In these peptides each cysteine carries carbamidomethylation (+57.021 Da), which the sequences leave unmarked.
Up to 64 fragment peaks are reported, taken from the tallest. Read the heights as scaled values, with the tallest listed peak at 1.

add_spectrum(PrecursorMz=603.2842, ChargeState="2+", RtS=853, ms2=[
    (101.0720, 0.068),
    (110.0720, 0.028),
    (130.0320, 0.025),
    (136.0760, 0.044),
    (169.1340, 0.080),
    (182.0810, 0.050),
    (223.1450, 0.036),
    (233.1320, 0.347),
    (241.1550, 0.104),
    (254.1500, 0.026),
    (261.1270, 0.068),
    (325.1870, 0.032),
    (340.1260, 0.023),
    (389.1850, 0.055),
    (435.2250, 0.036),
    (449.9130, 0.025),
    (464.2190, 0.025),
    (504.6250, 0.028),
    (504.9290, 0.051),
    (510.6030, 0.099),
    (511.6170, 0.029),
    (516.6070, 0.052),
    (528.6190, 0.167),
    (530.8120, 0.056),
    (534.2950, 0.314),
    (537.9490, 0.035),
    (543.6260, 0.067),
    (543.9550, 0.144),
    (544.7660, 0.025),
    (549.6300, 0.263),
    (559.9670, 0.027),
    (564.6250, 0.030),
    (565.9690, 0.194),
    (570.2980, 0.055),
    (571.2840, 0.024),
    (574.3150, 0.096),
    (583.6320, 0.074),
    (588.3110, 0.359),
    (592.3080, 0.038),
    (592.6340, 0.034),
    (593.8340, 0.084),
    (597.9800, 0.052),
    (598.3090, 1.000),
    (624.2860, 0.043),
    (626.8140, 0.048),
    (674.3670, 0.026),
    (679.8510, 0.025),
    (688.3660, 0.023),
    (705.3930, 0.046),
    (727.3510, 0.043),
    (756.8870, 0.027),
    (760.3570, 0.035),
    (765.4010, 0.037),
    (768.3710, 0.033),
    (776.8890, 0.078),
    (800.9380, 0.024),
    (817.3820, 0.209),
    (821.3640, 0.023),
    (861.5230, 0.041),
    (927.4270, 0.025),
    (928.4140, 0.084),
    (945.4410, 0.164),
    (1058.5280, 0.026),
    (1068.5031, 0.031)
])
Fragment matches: 101.0720 (imm. Q) | 233.1320 (a2+) | 261.1270 (b2+) | 325.1870 (b3-CH4SO+) | 389.1850 (b3+) | 464.2190 (y10-H2O++) | 570.2980 (y6-H2O+) | 571.2840 (y6-NH3+) | 588.3110 (y6+) | 760.3570 (y8+) | 817.3820 (y9+) | 927.4270 (y10-H2O+) | 928.4140 (y10-NH3+) | 945.4410 (y10+) | 1058.5280 (y11+)
Proposed peptide: M[+15.9949]IQGGDPTGTGR
Certainty: 0.90
Molecular formula: C47H80N16O19S
Calculated monoisotopic mass: 1204.5506 Da
Peptide ends: one end was not made by the enzyme
Order not fixed by the main ion series: G5-D6, P7-R12

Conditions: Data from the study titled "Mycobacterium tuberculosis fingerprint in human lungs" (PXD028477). Species listed for the study: Homo sapiens and Mycobacterium tuberculosis H37Rv. The sample: material: exhaled breath condensate; extract: total protein, trypsin digest. Proteolytic enzyme: trypsin. Recorded on Q Exactive HF-X.